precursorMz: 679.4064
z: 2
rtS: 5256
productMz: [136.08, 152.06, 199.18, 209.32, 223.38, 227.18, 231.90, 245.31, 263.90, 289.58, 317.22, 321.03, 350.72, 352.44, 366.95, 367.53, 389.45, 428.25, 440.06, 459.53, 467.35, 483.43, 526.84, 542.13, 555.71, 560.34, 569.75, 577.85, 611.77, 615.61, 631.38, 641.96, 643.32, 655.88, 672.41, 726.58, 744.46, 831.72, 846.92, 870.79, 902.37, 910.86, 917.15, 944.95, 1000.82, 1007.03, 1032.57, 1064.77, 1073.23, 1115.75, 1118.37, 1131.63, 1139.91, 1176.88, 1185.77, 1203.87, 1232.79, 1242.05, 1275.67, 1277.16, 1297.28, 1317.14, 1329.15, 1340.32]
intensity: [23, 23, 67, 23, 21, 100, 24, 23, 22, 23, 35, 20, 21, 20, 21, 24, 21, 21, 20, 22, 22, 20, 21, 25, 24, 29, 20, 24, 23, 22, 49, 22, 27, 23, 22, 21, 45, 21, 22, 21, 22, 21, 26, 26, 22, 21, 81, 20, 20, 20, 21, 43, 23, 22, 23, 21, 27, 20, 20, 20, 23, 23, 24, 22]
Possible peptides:
* LLVSNSIAGSVIGK (90%)
Modified residues: none; Monoisotopic mass: 1356.7977 Da; Precursor mass error: +0.4 ppm; Matched intensity: 27%; Bond coverage: 6 of 13; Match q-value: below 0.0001; Residues whose order the peaks leave open: S4-S6, G9-V11, I12-K14
Fragment assignments: {"y3": 317.22, "y6": 560.34, "y7": 631.38, "y8": 744.46, "y11": 1032.57, "y12": 1131.63, "b2": 227.18, "a2": 199.18}

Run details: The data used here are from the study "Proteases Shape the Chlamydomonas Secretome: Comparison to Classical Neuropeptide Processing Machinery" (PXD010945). Organism of origin: Chlamydomonas reinhardtii. Conditions of this sample: material: soluble secretome of mating gametes; extract: SDS-PAGE gel slice, tryptic digest. Protease for the digest: trypsin. The instrument in this experiment was Orbitrap Fusion.